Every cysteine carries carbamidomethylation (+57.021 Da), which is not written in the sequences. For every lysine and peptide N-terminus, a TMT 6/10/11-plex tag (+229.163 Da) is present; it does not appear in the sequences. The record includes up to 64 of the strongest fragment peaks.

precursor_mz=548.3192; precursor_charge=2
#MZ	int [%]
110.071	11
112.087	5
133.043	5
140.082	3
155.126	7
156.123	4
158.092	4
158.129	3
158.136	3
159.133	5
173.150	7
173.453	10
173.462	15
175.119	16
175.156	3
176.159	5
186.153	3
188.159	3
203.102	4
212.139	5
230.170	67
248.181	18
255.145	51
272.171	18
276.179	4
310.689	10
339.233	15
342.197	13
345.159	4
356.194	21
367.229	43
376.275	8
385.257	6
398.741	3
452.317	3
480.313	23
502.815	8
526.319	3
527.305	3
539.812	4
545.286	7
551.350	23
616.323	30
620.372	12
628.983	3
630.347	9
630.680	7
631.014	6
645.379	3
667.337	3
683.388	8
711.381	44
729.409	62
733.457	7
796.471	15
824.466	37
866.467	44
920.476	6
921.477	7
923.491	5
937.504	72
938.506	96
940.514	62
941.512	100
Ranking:
  HLACLPR | 99%
Modified residues: only the fixed ones
Formula: C45[13C]4H83N14[15N]O11S
Precursor mass error: +1.5 ppm
Intensity explained: 46%
Cleavages seen: 6 of 6
From protein: Metalloproteinase inhibitor 1 (TIMP1, P01033)
Residues: 186-192
Ion assignments:
y(1)+: 175.12
y(2)+: 272.17
y(3)+: 385.26
y(4)+: 545.29
y(5)+: 616.32
y(6)+: 729.41
b(1)+: 367.23
b(2)+: 480.31
b(3)+: 551.35
b(4)+: 711.38
b(4)++: 356.19
b(5)+: 824.47
y(1)-NH3+: 158.09
y(2)-NH3+: 255.15
a(1)+: 339.23
a(2)+: 452.32
a(4)+: 683.39
a(5)+: 796.47
LAC internal: 345.16
immonium H: 110.07
immonium R-NH3: 112.09
immonium C(cam): 133.04
whole tag: 230.17

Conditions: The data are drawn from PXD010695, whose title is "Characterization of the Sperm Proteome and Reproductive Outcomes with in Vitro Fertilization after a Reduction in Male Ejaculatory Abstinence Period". In terms of species, the sample is from Homo sapiens. Conditions of this sample: material: sperm from semen; clinical group: normal. The peptides come from proteins digested with trypsin. Measured on Orbitrap Fusion (HCD).